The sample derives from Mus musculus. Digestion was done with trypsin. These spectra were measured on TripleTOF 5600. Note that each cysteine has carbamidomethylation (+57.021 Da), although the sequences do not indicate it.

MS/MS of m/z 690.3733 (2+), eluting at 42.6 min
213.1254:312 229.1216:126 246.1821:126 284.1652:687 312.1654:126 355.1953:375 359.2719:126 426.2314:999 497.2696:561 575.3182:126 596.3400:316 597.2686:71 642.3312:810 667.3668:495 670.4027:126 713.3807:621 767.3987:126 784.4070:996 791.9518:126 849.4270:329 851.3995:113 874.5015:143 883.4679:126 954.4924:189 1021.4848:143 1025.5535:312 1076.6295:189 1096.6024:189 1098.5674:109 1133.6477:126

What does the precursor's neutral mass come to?
Evaluating 2 × (m/z − 1.00728) gives 1378.732 Da.

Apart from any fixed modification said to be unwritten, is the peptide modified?
Yes. Mods: acetylation on the N-terminus.

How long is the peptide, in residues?
17 amino acid residues.

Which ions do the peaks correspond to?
{"642.3312": "y8", "713.3807": "y9", "784.4070": "y10", "883.4679": "y11", "1025.5535": "y13", "1096.6024": "y14", "213.1254": "b2", "284.1652": "b3", "355.1953": "b4", "426.2314": "b5", "497.2696": "b6", "596.3400": "b7", "667.3668": "b8"}

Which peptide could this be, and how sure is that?
(ac)-AVAAAAVAAPAGGGGAR
Chance of being right: 99%